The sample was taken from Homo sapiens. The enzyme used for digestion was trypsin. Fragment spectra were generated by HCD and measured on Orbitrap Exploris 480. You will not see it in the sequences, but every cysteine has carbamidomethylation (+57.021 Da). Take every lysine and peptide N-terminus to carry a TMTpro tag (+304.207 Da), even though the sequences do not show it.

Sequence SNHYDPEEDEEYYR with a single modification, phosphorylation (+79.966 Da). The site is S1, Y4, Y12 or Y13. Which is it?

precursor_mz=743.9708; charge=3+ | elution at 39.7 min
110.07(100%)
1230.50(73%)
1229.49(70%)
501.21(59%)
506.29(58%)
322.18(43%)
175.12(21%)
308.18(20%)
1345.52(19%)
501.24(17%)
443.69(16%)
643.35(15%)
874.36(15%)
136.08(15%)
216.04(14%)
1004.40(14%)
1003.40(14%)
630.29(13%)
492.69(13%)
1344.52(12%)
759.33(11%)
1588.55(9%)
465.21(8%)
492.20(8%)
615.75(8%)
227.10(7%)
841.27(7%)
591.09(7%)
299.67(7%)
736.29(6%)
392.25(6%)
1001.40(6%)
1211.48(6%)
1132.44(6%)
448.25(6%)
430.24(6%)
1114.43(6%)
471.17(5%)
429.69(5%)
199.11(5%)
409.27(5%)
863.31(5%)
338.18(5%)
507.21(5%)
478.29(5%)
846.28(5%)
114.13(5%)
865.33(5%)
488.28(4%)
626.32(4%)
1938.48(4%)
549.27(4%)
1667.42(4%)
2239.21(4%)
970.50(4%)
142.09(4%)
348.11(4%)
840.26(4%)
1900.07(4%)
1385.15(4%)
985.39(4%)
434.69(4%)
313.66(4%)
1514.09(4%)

SNHY(+79.97)DPEEDEEYYR, modified at Y4. Placement on Y4 fits b3++ at 322.18, b2 at 506.29 and b3 at 643.35; placement on S1 does not. Fits Y4, not Y12: b4++ at 443.69, b5++ at 501.21 and y9 at 1229.49. With the modification on Y4 there is a fit to b4++ at 443.69, b5++ at 501.21 and y9 at 1229.49; with it on Y13 there is not.

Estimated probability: 0.99
Ions assigned: y1 (175.12) | y2 (338.18) | y3 (501.24) | y4 (630.29) | y5 (759.33) | y6 (874.36) | y7 (1003.40) | y8 (1132.44) | y9 (1229.49) | y10 (1344.52) | b1 (392.25) | b2 (506.29) | b3 (643.35) | b3++ (322.18) | b4++ (443.69) | b5 (1001.40) | b5++ (501.21) | b9++ (736.29) | b11++ (865.33) | y7-H2O (985.39) | y8-H2O (1114.43) | y9-H2O (1211.48) | b2-H2O (488.28) | b3-NH3 (626.32) | b3-NH3++ (313.66) | b4-H2O++ (434.69) | b5-H2O++ (492.20) | b5-NH3++ (492.69) | a2 (478.29) | PE-CO internal (199.11) | PE internal (227.10) | DPEE internal (471.17) | H immonium (110.07) | Y immonium (136.08) | Y(ph) immonium (216.04) | y7 M+1 (1004.40) | y9 M+1 (1230.50) | y10 M+1 (1345.52)